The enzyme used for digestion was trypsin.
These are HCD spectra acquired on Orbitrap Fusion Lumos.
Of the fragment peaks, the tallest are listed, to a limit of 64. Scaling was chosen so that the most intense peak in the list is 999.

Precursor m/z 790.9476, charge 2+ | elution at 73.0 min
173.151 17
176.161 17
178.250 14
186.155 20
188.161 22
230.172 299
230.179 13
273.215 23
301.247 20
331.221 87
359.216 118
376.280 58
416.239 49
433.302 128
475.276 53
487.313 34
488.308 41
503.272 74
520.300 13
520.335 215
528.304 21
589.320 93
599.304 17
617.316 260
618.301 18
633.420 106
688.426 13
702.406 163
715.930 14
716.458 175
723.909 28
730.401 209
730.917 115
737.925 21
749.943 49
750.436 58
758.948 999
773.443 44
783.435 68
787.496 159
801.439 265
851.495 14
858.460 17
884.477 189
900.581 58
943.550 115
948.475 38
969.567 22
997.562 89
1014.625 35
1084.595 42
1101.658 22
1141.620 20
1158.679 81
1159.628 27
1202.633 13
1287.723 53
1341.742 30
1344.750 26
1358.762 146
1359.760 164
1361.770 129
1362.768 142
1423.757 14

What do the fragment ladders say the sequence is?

The precursor's neutral mass is 1579.881 Da, given m/z 790.9476 and charge 2+.

We read the y series from the C-terminus, starting from water plus a proton (19.018):
y1 376.280: +357.262 = K(+229.16)
y2 433.302: +57.022 = G
y3 520.335: +87.033 = S
y4 633.420: +113.085 = L/I
y6 851.495: +218.075 = perhaps A + M(+15.99), or M + S (order unknown)
What remains between the final y ion and the whole peptide (MH+)? 729.39 = a gap, left open

b series read N-terminus first; origin at a proton (1.007):
b1 359.216: +358.209 = E with the terminal +229.16
b2 416.239: +57.023 = G
b3 503.272: +87.033 = S
b4 617.316: +114.044 = N
b5 730.401: +113.085 = L/I
b6 801.439: +71.038 = A
b7 948.475: +147.036 = M(+15.99)

So the match is (tmt)-EGSNLAM(ox)ISGK(tmt), and its mass works out to 1579.865 Da. The mass differences alone cannot distinguish L from I.

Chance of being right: 99%
Fragment annotation:
| m/z | ion |
|---|---|
| 376.280 | y1+ |
| 433.302 | y2+ |
| 520.335 | y3+ |
| 633.420 | y4+ |
| 851.495 | y6+ |
| 359.216 | b1+ |
| 416.239 | b2+ |
| 503.272 | b3+ |
| 617.316 | b4+ |
| 730.401 | b5+ |
| 801.439 | b6+ |
| 948.475 | b7+ |
| 716.458 | y5-CH4SO+ |
| 787.496 | y6-CH4SO+ |
| 900.581 | y7-CH4SO+ |
| 1014.625 | y8-CH4SO+ |
| 1101.658 | y9-CH4SO+ |
| 1158.679 | y10-CH4SO+ |
| 599.304 | b4-H2O+ |
| 783.435 | b6-H2O+ |
| 884.477 | b7-CH4SO+ |
| 997.562 | b8-CH4SO+ |
| 1084.595 | b9-CH4SO+ |
| 1141.620 | b10-CH4SO+ |
| 331.221 | a1+ |
| 475.276 | a3+ |
| 589.320 | a4+ |
| 702.406 | a5+ |
| 773.443 | a6+ |
| 758.948 | p-CH4SO++ |
| 230.172 | whole tag |